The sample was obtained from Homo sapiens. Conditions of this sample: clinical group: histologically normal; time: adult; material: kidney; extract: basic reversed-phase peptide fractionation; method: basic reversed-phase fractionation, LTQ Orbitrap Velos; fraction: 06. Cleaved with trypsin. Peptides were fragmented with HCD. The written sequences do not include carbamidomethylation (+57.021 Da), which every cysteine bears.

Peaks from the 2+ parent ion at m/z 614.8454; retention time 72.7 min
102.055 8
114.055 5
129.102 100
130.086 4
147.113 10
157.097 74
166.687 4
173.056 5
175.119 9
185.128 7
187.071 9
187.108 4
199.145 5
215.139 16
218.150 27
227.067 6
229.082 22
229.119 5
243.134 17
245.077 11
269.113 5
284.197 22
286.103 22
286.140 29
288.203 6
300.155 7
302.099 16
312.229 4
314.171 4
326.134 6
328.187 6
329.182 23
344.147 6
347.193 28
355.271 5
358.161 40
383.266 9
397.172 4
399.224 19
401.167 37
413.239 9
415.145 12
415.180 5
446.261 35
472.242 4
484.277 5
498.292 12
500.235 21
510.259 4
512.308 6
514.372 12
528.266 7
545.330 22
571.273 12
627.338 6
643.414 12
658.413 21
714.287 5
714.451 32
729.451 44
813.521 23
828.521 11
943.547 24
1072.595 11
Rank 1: [+43.0058]-LEDVALVVEAK [0.99]
Modifications: carbamylation on the N-terminus; Chemical formula: C54H93N13O19; Calculated mass: 1227.6711 Da; Bond coverage: 10 of 10; From protein: Xaa-Pro aminopeptidase 2 (XPNPEP2, O43895); Residues whose order the peaks leave open: none
Peak labels: 147.113 y1 +K, 218.150 y2 +A, 347.193 y3 +E, 446.261 y4 +V, 545.330 y5 +V, 658.413 y6 +L, 729.451 y7 +A, 828.521 y8 +V, 943.547 y9 +D, 1072.595 y10 +E, 157.097 b1 +[+43.0058]-L, 286.140 b2 +E, 401.167 b3 +D, 500.235 b4 +V, 571.273 b5 +A, 130.086 y1-17, 329.182 y3-18, 129.102 a1, 472.242 a4, 185.128 AL internal, 199.145 VV internal, 227.067 ED-18 internal, 229.119 VE internal, 245.077 ED internal, 284.197 VAL internal, 300.155 VEA internal, 312.229 LVV internal, 326.134 EDV-18 internal, 328.187 VVE internal, 344.147 EDV internal, 383.266 VALV internal, 399.224 DVAL internal, 415.180 EDVA internal, 102.055 immonium E